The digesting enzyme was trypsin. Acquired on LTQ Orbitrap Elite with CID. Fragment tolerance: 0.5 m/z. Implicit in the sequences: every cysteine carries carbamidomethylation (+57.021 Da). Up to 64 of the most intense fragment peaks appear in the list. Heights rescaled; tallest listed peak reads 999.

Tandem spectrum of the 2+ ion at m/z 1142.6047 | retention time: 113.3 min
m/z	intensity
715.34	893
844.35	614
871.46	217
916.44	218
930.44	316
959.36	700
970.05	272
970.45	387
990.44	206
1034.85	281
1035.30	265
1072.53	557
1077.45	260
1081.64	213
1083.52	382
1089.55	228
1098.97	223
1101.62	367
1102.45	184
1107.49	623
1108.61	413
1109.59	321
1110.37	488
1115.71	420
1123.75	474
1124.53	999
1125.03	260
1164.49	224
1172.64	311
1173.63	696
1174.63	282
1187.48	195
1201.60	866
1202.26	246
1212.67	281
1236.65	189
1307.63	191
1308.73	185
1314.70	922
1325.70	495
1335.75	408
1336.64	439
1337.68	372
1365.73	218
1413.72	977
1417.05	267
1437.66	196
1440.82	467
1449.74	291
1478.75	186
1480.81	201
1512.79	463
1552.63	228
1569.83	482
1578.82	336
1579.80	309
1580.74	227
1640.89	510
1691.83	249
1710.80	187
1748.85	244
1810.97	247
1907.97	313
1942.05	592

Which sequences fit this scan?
{"TMLQGLGAVVLEIDEPFQPAR": 0.99}

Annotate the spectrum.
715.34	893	y6
844.35	614	y7
871.46	217	b9
916.44	218	unassigned
930.44	316	unassigned
959.36	700	y8
970.05	272	y18^2
970.45	387	b10
990.44	206	unassigned
1034.85	281	unassigned
1035.30	265	unassigned
1072.53	557	y9
1077.45	260	unassigned
1081.64	213	unassigned
1083.52	382	b11
1089.55	228	unassigned
1098.97	223	unassigned
1101.62	367	unassigned
1102.45	184	unassigned
1107.49	623	unassigned
1108.61	413	unassigned
1109.59	321	unassigned
1110.37	488	unassigned
1115.71	420	unassigned
1123.75	474	unassigned
1124.53	999	unassigned
1125.03	260	unassigned
1164.49	224	unassigned
1172.64	311	unassigned
1173.63	696	unassigned
1174.63	282	unassigned
1187.48	195	unassigned
1201.60	866	y10
1202.26	246	unassigned
1212.67	281	b12
1236.65	189	unassigned
1307.63	191	b13-H2O
1308.73	185	unassigned
1314.70	922	y11
1325.70	495	b13
1335.75	408	unassigned
1336.64	439	unassigned
1337.68	372	unassigned
1365.73	218	unassigned
1413.72	977	y12
1417.05	267	unassigned
1437.66	196	unassigned
1440.82	467	b14
1449.74	291	unassigned
1478.75	186	unassigned
1480.81	201	unassigned
1512.79	463	y13
1552.63	228	unassigned
1569.83	482	b15
1578.82	336	unassigned
1579.80	309	unassigned
1580.74	227	unassigned
1640.89	510	y15
1691.83	249	unassigned
1710.80	187	unassigned
1748.85	244	unassigned
1810.97	247	y17
1907.97	313	unassigned
1942.05	592	b18

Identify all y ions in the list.
y6, y7, y8, y9, y10, y11, y12, y13, y15, y17 and y18.

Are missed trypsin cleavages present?
No, none.